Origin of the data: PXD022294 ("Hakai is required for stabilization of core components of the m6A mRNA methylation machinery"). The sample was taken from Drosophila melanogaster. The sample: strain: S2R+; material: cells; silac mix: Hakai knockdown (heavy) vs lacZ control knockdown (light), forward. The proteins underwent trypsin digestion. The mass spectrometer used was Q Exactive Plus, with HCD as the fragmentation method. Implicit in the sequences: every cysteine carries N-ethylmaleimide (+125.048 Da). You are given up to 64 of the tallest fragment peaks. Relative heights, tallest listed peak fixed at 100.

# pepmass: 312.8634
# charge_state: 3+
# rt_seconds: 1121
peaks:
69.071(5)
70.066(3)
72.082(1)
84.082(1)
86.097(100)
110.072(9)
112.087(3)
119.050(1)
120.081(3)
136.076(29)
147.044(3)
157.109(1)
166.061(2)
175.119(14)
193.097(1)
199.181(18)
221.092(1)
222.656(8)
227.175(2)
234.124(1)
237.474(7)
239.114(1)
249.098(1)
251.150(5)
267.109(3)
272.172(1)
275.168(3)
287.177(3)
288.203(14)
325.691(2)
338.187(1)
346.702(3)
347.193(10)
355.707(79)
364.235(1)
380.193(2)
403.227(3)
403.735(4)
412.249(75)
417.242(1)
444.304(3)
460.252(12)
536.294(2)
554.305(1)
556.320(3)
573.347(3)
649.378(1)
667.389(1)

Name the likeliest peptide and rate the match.
ILHELRR
Confidence: near certain, 98%
Could also be: none

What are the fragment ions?
86.097 Imm-L/I
110.072 Imm-H
112.087 Imm-R-NH3
157.109 y1-H2O
175.119 y1
199.181 a2
222.656 y3²⁺
227.175 b2
237.474 y5³⁺
239.114 internal HE-CO
249.098 internal HE-H2O
251.150 internal LH
267.109 internal HE
275.168 y6³⁺
287.177 y4²⁺
346.702 y5-H2O²⁺
347.193 y5-NH3²⁺
355.707 y5²⁺
364.235 b3
380.193 internal LHE
403.735 y6-NH3²⁺
412.249 y6²⁺
444.304 y3
536.294 internal HELR
556.320 y4-NH3
573.347 y4